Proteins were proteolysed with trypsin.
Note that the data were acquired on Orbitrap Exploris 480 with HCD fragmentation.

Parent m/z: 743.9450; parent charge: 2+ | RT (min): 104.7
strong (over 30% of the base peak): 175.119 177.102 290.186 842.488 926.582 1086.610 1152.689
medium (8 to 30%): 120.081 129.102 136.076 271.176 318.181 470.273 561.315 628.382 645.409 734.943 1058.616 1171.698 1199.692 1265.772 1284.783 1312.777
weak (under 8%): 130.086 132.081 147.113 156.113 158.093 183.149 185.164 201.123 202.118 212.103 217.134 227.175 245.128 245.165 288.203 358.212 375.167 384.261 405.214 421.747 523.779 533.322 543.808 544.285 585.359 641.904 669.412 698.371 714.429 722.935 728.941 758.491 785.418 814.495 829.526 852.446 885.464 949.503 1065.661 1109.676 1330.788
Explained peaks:
  175.119 y1 +R
  288.203 y2 +L
  645.409 y5 +PFI
  758.491 y6 +L
  829.526 y7 +A
  926.582 y8 +P
  585.359 y10(2+) +SR
  641.904 y11(2+) +L
  318.181 b2 +[+57.0215]-FL
  405.214 b3 +S
  561.315 b4 +R
  842.488 b7 +PAL
  421.747 b7(2+)
  470.273 b8(2+) +P
  1086.610 b9 +F
  543.808 b9(2+)
  1199.692 b10 +I
  1312.777 b11 +L
  158.093 y1-17
  271.176 y2-17
  384.261 y3-17
  628.382 y5-17
  1065.661 y9-17
  1152.689 y10-17
  1265.772 y11-17
  544.285 b4-17
  177.102 a1
  290.186 a2
  533.322 a4
  814.495 a7
  1058.616 a9
  1171.698 a10
  1284.783 a11
  734.943 prec-18(2+)
  201.123 internal LS
  217.134 internal PF-28
  227.175 internal IL
  245.128 internal PF
  358.212 internal LPF
  120.081 immonium F
Peptide: [+57.0215]-FLSRPALPFILR
Estimated probability: 0.85
Formula: C72H115N19O15; Precursor mass error: -4.4 ppm; Cleavages seen: 11 of 11; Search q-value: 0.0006; Neutral mass: 1485.875 Da; Residues the ladder does not order: none